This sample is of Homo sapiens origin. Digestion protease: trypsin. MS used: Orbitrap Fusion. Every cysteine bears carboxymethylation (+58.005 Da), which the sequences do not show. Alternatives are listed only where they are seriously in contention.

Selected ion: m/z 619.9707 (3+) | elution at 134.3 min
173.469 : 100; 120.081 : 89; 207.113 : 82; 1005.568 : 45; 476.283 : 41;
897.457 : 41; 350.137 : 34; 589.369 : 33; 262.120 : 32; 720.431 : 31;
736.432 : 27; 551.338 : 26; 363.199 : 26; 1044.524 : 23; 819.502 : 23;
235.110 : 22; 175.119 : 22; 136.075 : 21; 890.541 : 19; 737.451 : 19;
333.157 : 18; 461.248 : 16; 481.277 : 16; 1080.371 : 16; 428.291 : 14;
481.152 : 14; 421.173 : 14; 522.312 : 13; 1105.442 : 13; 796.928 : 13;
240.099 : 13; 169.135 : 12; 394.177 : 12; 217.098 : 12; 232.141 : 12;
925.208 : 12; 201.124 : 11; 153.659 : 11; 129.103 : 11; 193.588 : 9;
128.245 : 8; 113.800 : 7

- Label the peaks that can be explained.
  175.119 is y1 +R, 363.199 is y3 +ST, 476.283 is y4 +L, 589.369 is y5 +L, 736.432 is y6 +F, 897.457 is y7 +C, 1044.524 is y8 +F, 262.120 is b2 +FN, 333.157 is b3 +A, 1105.442 is b10-NH3, 120.081 is imm. F

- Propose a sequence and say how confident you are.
  FNAPGAQQFCFLLSTR, 0.99

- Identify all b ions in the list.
  b2 and b3.

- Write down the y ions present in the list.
  y1, y3, y4, y5, y6, y7 and y8.

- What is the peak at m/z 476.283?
  You are looking at y4 at m/z 476.283, which corresponds to the last 4 residues (LSTR), charge 1+.